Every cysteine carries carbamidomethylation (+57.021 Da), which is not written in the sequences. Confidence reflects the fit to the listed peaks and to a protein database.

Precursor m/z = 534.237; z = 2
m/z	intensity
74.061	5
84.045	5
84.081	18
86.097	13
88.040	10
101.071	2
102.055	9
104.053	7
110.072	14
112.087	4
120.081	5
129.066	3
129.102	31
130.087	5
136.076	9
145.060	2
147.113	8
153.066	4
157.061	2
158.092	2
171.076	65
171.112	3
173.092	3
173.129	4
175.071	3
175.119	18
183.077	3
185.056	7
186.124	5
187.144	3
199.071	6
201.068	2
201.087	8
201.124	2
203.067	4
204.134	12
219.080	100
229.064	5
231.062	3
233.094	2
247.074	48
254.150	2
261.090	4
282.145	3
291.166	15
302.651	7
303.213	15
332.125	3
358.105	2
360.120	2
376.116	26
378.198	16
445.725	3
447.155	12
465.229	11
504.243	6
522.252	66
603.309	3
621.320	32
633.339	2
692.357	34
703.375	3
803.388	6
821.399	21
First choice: DMEAVGSSSGK
Match probability: 0.99
Not ruled out: n/a
Modified residues: none | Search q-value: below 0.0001 | From protein: Peptidyl-prolyl cis-trans isomerase (EmuJ_000920600, A0A068YAK8) | Protein's organism: Echinococcus multilocularis
Matched peaks:
| m/z | ion |
|---|---|
| 84.045 | imm(E-H2O) |
| 84.081 | imm(K-NH3) |
| 88.040 | a1 |
| 102.055 | imm(E) |
| 104.053 | imm(M) |
| 129.102 | y1-H2O |
| 130.087 | y1-NH3 |
| 145.060 | int. GS |
| 147.113 | y1 |
| 157.061 | int. SS-H2O |
| 171.112 | int. AV |
| 173.092 | int. EA-CO |
| 175.071 | int. SS |
| 183.077 | int. EA-H2O |
| 186.124 | y2-H2O |
| 201.087 | int. EA |
| 204.134 | y2 |
| 219.080 | a2 |
| 229.064 | b2-H2O |
| 233.094 | int. ME-CO |
| 247.074 | b2 |
| 261.090 | int. ME |
| 291.166 | y3 |
| 302.651 | y7-NH3^2 |
| 332.125 | int. MEA |
| 358.105 | b3-H2O |
| 376.116 | b3 |
| 378.198 | y4 |
| 447.155 | b4 |
| 465.229 | y5 |
| 504.243 | y6-H2O |
| 522.252 | y6 |
| 603.309 | y7-H2O |
| 621.320 | y7 |
| 692.357 | y8 |
| 803.388 | y9-H2O |
| 821.399 | y9 |

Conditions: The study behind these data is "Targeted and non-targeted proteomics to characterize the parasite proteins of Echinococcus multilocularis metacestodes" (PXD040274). Species of origin: Echinococcus multilocularis. Conditions of this sample: material: metacestode vesicle tissue; method: nanoLC C18, Q Exactive, data-dependent label-free. Enzyme: trypsin. Method used for fragmentation: HCD.